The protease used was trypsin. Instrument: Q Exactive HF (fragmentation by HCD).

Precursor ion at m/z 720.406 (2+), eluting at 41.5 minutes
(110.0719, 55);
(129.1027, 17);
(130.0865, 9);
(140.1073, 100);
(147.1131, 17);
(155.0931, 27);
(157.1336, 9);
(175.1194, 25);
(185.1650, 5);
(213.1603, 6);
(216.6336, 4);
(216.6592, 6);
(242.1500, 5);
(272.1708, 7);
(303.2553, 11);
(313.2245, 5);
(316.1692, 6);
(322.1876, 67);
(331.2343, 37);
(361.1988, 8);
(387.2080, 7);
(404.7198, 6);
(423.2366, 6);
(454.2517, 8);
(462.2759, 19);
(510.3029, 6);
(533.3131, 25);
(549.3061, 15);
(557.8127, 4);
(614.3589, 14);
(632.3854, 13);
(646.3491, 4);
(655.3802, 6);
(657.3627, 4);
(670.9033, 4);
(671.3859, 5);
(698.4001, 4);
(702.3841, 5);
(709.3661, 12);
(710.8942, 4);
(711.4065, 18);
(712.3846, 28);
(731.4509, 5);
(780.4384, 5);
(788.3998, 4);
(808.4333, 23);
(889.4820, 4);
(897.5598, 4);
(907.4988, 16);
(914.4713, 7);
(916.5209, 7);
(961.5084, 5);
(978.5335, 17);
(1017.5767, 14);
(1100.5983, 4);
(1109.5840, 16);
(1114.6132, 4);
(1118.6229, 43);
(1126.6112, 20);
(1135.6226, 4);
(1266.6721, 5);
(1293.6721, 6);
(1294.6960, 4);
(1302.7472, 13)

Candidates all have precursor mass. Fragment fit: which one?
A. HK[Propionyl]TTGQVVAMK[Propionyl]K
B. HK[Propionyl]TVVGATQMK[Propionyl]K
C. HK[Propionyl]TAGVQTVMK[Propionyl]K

Option: A; peptide: HK[Propionyl]TTGQVVAMK[Propionyl]K. Looking at matched b and y ions, we get 19 for A, 10 for B and 10 for C.

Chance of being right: 90%
Matched peaks:
| m/z | ion |
|---|---|
| 147.1131 | y1 |
| 331.2343 | y2 |
| 462.2759 | y3 |
| 533.3131 | y4 |
| 632.3854 | y5 |
| 731.4509 | y6 |
| 916.5209 | y8 |
| 1017.5767 | y9 |
| 1118.6229 | y10 |
| 1302.7472 | y11 |
| 322.1876 | b2 |
| 423.2366 | b3 |
| 709.3661 | b6 |
| 808.4333 | b7 |
| 404.7198 | b7 2+ |
| 907.4988 | b8 |
| 454.2517 | b8 2+ |
| 978.5335 | b9 |
| 1109.5840 | b10 |
| 129.1027 | y1-H2O |
| 130.0865 | y1-NH3 |
| 313.2245 | y2-H2O |
| 889.4820 | b8-H2O |
| 961.5084 | b9-NH3 |
| 780.4384 | a7 |
| 711.4065 | p-H2O 2+ |
| 316.1692 | int MK[Propionyl] |
| 387.2080 | int AMK[Propionyl] |
| 110.0719 | immonium H |